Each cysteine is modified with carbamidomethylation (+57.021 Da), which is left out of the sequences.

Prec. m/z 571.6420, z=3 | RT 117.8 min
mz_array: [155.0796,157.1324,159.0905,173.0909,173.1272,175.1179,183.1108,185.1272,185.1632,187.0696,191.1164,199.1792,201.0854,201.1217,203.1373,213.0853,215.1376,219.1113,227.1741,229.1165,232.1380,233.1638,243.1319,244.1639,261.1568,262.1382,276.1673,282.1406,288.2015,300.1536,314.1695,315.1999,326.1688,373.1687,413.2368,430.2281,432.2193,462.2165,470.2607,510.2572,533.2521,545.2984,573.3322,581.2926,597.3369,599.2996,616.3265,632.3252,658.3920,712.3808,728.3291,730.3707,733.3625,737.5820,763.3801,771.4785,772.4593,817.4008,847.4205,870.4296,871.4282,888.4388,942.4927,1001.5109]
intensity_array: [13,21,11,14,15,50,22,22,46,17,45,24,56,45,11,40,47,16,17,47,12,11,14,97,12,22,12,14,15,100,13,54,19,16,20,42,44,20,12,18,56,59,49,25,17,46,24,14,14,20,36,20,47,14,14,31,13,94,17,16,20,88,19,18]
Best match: EAVIDALLASNSVDAPK
Posterior probability: 0.99
Competing matches: none
Modifications: none
Chemical formula: C74H125N19O27
Theoretical neutral mass: 1711.8992 Da
Share of listed intensity explained: 51%
Residues the ladder does not order: E1-A2, D5-A6, S12-V13, P16-K17
Identified fragments: 157.13: int. AL-CO, 173.09: a2, 185.13: int. AL, 187.07: int. DA, 199.18: int. LL-CO, 201.09: b2, 201.12: int. ID-CO, 227.17: int. LL, 229.12: int. ID, 244.16: y2, 282.14: b3-H2O, 300.15: b3, 315.20: y3, 373.17: int. SVDA, 413.24: b4, 430.23: y4, 510.26: b5-H2O, 581.29: b6-H2O, 599.30: b6, 616.33: y6, 712.38: b7, 730.37: y7, 817.40: y8, 870.43: y9-H2O, 888.44: y9, 1001.51: y10

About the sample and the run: Peptides were generated by digestion with trypsin. Data were collected with HCD fragmentation on Q Exactive.